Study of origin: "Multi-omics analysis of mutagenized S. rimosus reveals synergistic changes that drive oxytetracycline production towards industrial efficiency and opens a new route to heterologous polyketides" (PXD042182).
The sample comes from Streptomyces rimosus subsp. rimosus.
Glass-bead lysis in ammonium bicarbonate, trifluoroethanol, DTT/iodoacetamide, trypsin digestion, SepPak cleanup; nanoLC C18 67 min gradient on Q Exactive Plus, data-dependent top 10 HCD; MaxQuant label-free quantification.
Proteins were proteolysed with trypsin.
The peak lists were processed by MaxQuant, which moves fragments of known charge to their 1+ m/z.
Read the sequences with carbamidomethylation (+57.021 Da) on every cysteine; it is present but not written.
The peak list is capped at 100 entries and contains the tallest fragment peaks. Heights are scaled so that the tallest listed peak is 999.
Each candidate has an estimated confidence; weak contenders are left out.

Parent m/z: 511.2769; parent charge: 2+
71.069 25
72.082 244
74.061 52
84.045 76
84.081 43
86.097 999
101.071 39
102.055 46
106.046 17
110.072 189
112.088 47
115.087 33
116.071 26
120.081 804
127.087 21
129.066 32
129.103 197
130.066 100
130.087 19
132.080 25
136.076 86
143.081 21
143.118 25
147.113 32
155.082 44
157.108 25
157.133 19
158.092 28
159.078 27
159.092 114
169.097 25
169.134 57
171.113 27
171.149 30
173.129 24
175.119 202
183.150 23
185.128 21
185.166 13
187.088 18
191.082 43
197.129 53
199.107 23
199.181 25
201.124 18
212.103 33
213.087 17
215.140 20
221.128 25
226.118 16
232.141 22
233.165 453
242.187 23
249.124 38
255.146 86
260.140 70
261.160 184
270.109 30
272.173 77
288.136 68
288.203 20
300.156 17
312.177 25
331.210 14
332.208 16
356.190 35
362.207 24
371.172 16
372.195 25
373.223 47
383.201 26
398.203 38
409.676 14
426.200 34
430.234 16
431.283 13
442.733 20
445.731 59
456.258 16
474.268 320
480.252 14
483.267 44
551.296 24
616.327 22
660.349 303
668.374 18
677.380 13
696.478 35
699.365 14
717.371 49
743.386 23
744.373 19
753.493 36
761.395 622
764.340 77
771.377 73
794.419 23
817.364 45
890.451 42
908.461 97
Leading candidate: LFTWTTPR (prob. 0.99)
Modifications: none
Formula: C49H72N12O12
Calculated mass: 1020.5393 Da
Mass error: -0.0 ppm
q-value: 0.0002
Protein match: DNRLRE domain-containing protein (SRIMR7_09420, A0ABY3YWF2)
Location: 156-163
Organism: Streptomyces rimosus
Order taken from the database: none
Peak annotations: 86.097 -> Imm-L/I; 120.081 -> Imm-F; 761.395 -> y6+; 233.165 -> a2+; 474.268 -> y4+; 660.349 -> y5+; 175.119 -> y1+; 261.160 -> b2+; 159.092 -> Imm-W; 908.461 -> y7+; 255.146 -> y2-NH3+; 272.173 -> y2+; 260.140 -> internal TW-CO; 288.136 -> internal TW; 445.731 -> y7-H2O++; 74.061 -> Imm-T; 373.223 -> y3+; 112.088 -> Imm-R-NH3; 890.451 -> y7-H2O+; 249.124 -> internal FT; 356.190 -> y3-NH3+; 158.092 -> y1-NH3+; 171.113 -> internal TP-CO; 221.128 -> internal FT-CO; 157.108 -> y1-H2O+; 372.195 -> y6-H2O++; 362.207 -> b3+; 743.386 -> y6-H2O+; 199.107 -> internal TP; 744.373 -> y6-NH3+; 300.156 -> internal TTP; 456.258 -> y4-H2O+